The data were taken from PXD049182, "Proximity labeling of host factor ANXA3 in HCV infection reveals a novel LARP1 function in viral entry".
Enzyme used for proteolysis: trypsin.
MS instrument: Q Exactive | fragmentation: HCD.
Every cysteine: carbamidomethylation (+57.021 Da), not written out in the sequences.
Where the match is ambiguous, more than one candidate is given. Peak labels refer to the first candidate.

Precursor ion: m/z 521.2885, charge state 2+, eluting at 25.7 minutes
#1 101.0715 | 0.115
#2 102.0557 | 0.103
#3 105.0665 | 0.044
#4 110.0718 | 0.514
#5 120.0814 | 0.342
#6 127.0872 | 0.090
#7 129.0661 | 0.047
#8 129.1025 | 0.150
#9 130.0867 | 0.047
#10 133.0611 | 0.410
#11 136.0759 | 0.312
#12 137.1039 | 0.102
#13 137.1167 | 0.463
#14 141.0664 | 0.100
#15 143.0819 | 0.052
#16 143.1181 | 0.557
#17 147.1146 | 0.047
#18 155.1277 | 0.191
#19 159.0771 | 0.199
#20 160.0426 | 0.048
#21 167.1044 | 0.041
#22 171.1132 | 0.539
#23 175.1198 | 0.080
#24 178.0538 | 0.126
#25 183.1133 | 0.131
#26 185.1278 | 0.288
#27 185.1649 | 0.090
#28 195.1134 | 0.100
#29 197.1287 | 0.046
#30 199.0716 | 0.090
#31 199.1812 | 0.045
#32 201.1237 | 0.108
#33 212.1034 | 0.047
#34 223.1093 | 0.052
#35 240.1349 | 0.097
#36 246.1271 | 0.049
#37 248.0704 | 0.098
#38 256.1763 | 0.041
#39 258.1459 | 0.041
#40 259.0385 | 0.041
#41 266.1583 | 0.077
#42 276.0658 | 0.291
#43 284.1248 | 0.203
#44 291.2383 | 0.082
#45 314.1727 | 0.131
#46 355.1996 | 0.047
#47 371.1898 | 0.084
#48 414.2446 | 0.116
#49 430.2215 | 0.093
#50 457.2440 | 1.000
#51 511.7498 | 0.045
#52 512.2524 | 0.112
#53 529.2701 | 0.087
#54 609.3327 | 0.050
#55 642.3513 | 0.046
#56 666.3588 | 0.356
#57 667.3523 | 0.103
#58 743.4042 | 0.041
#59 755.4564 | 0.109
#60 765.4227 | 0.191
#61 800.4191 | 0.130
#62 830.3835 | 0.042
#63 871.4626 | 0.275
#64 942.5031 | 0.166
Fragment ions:
y1 +K[+8.0142]: 155.1277
y2 +T: 256.1763
y4 +AS: 414.2446
y5 +D: 529.2701
y6 +L: 642.3513
y7 +T: 743.4042
y8 +G: 800.4191
y9 +A: 871.4626
y10 +A: 942.5031
b2 +VA: 171.1132
y1-H2O: 137.1167
y5-NH3: 512.2524
a2: 143.1181
Best match: VAAGTLDASTK[+8.0142]
Assignment confidence: 0.99
PTMs: a heavy SILAC label on K11
Chemical formula: C37[13C]6H76N10[15N]2O17
Theoretical neutral mass: 1040.5593 Da
Precursor error: +3.0 ppm
Explained intensity: 28%
Bond coverage: 9 of 10
Measured neutral mass: 1040.562 Da
Order not shown by the fragments: A8-S9